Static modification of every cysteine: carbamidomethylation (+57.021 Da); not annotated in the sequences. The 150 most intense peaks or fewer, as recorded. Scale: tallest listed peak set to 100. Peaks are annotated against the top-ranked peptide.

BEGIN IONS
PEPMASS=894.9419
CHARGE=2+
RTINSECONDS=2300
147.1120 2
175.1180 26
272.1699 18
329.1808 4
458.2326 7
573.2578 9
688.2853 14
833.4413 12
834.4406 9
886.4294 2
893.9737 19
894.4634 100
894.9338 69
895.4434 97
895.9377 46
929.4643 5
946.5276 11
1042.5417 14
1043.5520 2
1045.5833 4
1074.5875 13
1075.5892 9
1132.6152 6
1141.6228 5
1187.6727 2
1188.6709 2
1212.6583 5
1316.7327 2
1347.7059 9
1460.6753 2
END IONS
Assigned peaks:
y1 +R: 175.1180
y2 +P: 272.1699
y4 +GE: 458.2326
y5 +D: 573.2578
y6 +N(deam): 688.2853
y8 +LK: 929.4643
y9 +I: 1042.5417
y10 +V: 1141.6228
y11 +A: 1212.6583
prec-NH3(2+): 886.4294
prec(2+): 894.9338
prec(2+) M+1: 895.4434
prec(2+) M+2: 895.9377
y9 M+1: 1043.5520
Top hit: FDENAAVILKN(deam)DGEPR (almost certain, 99%)
Chemical formula: C77H121N21O28
Theoretical neutral mass: 1787.8690 Da
Matched intensity: 61%
Bond coverage: 9 of 15
Neutral mass: 1787.869 Da
Order taken from the database: F1-A5, L9-K10, G13-E14

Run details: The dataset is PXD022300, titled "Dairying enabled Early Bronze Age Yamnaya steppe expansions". Sample conditions: organism: Homo sapiens; material: dental calculus (ancient). The protease here was trypsin. Mass spectrometer used: Q Exactive HF.